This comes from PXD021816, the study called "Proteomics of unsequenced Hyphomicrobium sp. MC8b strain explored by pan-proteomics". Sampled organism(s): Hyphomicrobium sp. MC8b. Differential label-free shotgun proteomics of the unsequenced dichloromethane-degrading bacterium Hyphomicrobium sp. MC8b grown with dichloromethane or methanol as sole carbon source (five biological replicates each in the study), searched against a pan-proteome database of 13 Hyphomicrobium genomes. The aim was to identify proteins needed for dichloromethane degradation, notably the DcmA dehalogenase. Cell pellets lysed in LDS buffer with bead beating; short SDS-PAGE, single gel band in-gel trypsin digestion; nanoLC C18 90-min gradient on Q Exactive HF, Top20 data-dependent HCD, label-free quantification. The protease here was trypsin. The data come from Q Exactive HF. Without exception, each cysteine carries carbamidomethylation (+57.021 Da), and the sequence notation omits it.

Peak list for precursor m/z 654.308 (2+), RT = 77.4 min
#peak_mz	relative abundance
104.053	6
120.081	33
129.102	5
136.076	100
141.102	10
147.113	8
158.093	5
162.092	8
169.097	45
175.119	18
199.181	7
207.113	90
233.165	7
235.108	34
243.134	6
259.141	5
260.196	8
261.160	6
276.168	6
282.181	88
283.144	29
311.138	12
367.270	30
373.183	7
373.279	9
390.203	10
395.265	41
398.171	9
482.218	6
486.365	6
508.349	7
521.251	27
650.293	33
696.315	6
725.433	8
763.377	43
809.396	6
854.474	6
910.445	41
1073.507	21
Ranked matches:
1. SFYFLEMNTR (99%)
Molecular formula: C60H86N14O17S; Cleavages seen: 7 of 9; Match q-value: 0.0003; Measured neutral mass: 1306.601 Da
Peaks accounted for:
M immonium: 104.053
F immonium: 120.081
Y immonium: 136.076
y1-NH3: 158.093
y1: 175.119
a2: 207.113
internal FL-CO: 233.165
b2: 235.108
internal LE: 243.134
y2-NH3: 259.141
internal FL: 261.160
y2: 276.168
internal FY-CO: 283.144
internal FY: 311.138
y3-NH3: 373.183
internal FLE: 390.203
b3: 398.171
y4: 521.251
y5: 650.293
y6: 763.377
y7: 910.445
y8: 1073.507